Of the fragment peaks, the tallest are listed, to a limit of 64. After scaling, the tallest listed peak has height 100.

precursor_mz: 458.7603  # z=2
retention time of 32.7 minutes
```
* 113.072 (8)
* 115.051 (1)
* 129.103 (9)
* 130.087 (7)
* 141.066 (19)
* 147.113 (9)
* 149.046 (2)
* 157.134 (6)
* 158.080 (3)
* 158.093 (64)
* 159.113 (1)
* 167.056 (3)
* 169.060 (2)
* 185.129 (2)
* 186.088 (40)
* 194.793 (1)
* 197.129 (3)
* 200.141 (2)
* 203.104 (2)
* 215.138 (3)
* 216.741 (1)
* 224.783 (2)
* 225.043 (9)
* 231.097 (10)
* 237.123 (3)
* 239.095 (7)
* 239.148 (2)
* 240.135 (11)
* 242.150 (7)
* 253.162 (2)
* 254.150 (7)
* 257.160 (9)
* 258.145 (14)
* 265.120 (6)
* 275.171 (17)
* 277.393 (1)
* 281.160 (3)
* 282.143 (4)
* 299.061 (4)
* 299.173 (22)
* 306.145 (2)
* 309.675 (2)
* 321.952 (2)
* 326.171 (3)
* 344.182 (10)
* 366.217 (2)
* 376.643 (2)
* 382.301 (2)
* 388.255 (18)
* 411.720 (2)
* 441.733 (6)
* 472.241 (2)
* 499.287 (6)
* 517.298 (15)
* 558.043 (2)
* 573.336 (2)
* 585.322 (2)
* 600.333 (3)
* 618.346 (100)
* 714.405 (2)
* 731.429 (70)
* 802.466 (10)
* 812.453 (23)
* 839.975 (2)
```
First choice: NAITELQK
Probability: 0.99
PTMs: none
Error: +3.8 ppm
Backbone bonds with an ion: 7 of 7
From protein: Protein MEMO1 (MEMO1, Q9Y316)
Species: Homo sapiens
Precursor neutral mass: 915.506 Da
Residues whose order the peaks leave open: none
Annotated peaks: 618.346 y5 | 731.429 y6 | 158.093 a2 | 186.088 b2 | 299.173 b3 | 388.255 y3 | 275.171 y2 | 517.298 y4 | 258.145 y2-17 | 802.466 y7 | 231.097 TE internal | 344.182 ITE internal | 147.113 y1 | 257.160 y2-18 | 129.103 y1-18 | 130.087 y1-17 | 242.150 LQ internal | 499.287 y4-18 | 157.134 AI-28 internal | 282.143 b3-17 | 215.138 IT internal | 197.129 IT-18 internal | 600.333 y5-18 | 281.160 b3-18 | 326.171 ITE-18 internal | 472.241 TELQ internal | 714.405 y6-17 | 169.060 b2-17 | 185.129 AI internal | 366.217 y6(2+) | 309.675 y5(2+) | 203.104 TE-28 internal

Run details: Species sampled: Homo sapiens. Fragmented by HCD.